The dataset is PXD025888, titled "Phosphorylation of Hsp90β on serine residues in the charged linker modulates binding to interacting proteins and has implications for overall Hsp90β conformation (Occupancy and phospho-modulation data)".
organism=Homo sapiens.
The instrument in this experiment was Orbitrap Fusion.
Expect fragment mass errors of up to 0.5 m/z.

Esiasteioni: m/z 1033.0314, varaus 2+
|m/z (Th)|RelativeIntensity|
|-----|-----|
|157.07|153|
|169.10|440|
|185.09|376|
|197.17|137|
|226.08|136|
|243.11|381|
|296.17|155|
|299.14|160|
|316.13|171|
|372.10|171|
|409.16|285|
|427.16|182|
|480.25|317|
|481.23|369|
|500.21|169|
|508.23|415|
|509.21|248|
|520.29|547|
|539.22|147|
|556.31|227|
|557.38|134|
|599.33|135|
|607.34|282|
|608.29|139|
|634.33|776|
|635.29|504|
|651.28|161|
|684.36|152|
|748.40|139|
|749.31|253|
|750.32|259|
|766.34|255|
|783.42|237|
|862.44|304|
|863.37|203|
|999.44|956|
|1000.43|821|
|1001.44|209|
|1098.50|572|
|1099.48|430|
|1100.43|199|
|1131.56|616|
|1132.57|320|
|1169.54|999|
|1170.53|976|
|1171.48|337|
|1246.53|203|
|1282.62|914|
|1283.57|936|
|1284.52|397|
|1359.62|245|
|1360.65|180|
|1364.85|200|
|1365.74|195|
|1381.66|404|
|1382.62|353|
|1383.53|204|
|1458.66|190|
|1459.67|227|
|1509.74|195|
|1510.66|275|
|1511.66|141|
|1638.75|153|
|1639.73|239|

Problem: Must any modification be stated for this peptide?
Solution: Yep: a heavy SILAC label on R18.

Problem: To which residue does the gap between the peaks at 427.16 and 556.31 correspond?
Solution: Here the gap is 129.15, a match for glutamate (E) with its residue mass of 129.04.

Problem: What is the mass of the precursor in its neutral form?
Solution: 2064.048 Da, which is the difference m/z − 1.00728 multiplied by 2.

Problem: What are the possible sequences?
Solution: ALNQEQVIAVHIDNGFMR[Label:13C(6)15N(4)]
P(correct): 0.99
Could also be: none

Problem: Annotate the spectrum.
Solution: y2 (316.13); y4 (520.29); y5 (634.33); y6 (749.31); y7 (862.44); y8 (999.44); y9 (1098.50); y10 (1169.54); y11 (1282.62); y12 (1381.66); y13 (1509.74); y14 (1638.75); b3 (299.14); b4 (427.16); b5 (556.31); b6 (684.36); b7 (783.42); b4-H2O (409.16); b5-NH3 (539.22); b7-NH3 (766.34); a2 (157.07); y1 or b2 (185.09); y7 isotope (863.37); y9 isotope (1099.48); y12 isotope (1382.62)

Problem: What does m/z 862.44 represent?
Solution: The peak at m/z 862.44 comes from y7, that is, the last 7 residues (IDNGFMR), charge 1+.

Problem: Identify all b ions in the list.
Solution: b3, b4, b5, b6 and b7.